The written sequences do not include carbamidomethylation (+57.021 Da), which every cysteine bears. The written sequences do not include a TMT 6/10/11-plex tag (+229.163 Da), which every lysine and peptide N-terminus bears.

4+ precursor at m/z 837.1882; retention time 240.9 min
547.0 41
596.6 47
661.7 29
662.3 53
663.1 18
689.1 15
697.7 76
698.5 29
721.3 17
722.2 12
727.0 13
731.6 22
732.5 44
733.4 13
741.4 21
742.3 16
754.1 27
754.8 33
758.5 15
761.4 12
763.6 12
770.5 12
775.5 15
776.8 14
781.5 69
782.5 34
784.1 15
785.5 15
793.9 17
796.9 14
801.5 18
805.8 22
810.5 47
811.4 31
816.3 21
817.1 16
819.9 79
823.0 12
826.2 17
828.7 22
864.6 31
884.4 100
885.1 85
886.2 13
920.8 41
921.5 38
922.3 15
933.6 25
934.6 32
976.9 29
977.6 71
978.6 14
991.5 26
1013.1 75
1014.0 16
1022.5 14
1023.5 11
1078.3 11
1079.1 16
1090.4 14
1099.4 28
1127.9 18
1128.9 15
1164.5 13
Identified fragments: 977.6 is y4 | 547.0 is y5^2+ | 596.6 is y6^2+ | 754.1 is y9^2+ | 810.5 is y10^2+ | 884.4 is y11^2+ | 933.6 is y12^2+ | 721.3 is b4 | 920.8 is b13^2+ | 1078.3 is b16^2+ | 781.5 is b11-18^2+ | 978.6 is y4 13C
ID: FCALNWEDQSVFILAMVDEDKK
Posterior probability: 0.99
Runners-up: none close
Formula: C143[13C]12H240N31[15N]3O43S2
Matched intensity: 28%
Bond coverage: 8 of 21
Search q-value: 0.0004
Protein match: Regucalcin (Rgn, Q03336)
Species: Rattus norvegicus
Observed mass: 3344.724 Da

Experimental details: Origin (species): Rattus norvegicus. Sample details: strain: Han Wistar (RjHan:WI); time: 12 weeks on diet; diet: CDAA and CSAA animals mixed in one TMT plex. The proteins had been digested by trypsin. MS2 spectra: CID, acquired on Orbitrap Fusion Lumos. Low-resolution MS/MS; allow 0.5 m/z on fragment masses.